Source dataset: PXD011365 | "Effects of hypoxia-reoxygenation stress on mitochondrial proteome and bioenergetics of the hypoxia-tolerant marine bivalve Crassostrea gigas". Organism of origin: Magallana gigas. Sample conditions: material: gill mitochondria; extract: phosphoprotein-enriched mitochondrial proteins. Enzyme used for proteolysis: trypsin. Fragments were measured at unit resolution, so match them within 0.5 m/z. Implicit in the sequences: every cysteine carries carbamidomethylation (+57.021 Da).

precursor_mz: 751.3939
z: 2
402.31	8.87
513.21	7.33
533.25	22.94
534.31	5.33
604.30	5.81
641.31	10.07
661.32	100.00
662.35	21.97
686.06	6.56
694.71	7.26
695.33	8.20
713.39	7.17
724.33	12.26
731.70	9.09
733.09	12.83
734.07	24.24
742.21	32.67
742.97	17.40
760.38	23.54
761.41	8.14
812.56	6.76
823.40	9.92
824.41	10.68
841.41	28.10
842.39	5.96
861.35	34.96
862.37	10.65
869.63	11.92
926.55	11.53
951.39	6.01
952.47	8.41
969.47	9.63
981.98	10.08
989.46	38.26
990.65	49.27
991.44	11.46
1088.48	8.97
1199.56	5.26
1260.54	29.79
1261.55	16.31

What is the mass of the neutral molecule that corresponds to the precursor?
A neutral mass of 1500.773 Da follows from (m/z − 1.00728) × 2.

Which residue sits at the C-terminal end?
Arginine, R.

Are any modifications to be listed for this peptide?
No modification to report.

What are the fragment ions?
y3 +VQR (402.31); y4 +M (533.25); y5 +A (604.30); y6 +G (661.32); y7 +V (760.38); y8 +T (861.35); y9 +Q (989.46); y10 +V (1088.48); y12 +GD (1260.54); y13 2+ +Q (695.33); b5 (513.21); b6 +Q (641.31); b8 +TV (841.41); b10 +GA (969.47); b12 +MV (1199.56); y13-H2O 2+ (686.06); b7-H2O (724.33); b8-H2O (823.40); b8-NH3 (824.41); b10-H2O (951.39); b10-NH3 (952.47); prec-H2O 2+ (742.21); y4 isotope (534.31); y6 isotope (662.35); y7 isotope (761.41); b8 isotope (842.39); y8 isotope (862.37); y12 isotope (1261.55)

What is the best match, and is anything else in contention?
IQGDVQTVGAMVQR 0.99

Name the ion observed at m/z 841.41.
Assignment for m/z 841.41: b8, i.e. the first 8 residues (IQGDVQTV), charge 1+.

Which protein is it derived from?
Adenylyl cyclase-associated protein (CGI_10022483, K1QI97), residues 181 to 194; number of other genes with the same peptide: 3.

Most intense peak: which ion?
m/z 661.32: y6, the last 6 residues (GAMVQR), charge 1+.

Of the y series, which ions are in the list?
y3, y4, y5, y6, y7, y8, y9, y10, y12 and y13.